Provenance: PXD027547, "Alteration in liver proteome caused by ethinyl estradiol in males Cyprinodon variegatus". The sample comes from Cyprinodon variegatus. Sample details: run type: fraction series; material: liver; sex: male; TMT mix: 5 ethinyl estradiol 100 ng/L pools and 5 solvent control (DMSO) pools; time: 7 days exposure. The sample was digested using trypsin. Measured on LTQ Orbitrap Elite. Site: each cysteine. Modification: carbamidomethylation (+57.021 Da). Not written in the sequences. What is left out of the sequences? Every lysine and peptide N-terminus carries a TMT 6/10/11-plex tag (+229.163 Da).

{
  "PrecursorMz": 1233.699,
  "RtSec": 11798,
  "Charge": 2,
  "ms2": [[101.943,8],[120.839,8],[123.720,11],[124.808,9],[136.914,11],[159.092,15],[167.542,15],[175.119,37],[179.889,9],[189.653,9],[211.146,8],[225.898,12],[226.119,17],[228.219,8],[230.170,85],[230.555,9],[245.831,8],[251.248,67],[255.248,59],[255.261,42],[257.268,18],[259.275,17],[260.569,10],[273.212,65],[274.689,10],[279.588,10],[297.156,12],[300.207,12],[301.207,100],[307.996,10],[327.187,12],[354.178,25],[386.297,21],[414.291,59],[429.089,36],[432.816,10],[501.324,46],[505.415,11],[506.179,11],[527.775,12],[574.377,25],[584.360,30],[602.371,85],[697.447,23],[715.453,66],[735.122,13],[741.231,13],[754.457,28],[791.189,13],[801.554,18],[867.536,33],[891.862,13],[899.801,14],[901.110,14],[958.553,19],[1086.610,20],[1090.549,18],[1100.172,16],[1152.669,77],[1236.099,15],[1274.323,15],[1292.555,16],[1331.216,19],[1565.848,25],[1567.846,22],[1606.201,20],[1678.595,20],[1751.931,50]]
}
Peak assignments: 175.119 = y1; 754.457 = y7; 867.536 = y8; 1152.669 = y11; 1565.848 = y15; 1751.931 = y16; 301.207 = b1; 414.291 = b2; 501.324 = b3; 602.371 = b4; 715.453 = b5; 958.553 = b7; 1086.610 = b8; 584.360 = b4-H2O; 273.212 = a1; 386.297 = a2; 574.377 = a4; 226.119 = internal PQ; 297.156 = internal PQA; 354.178 = internal GPQA; 159.092 = imm. W; 230.170 = tag ion
Likeliest peptide: AISTLWGQIDVGEIGPQALIR [confident, 99%]
Modified residues: only the fixed ones | Molecular formula: C109[13C]4H185N28[15N]O32 | Explained intensity: 56% | Backbone bonds with an ion: 12 of 20 | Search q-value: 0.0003 | Protein match: Hemoglobin subunit epsilon 1 (A0A3Q2GKV3) | Residues: 11-31 | Organism: Cyprinodon variegatus | Observed mass: 2465.383 Da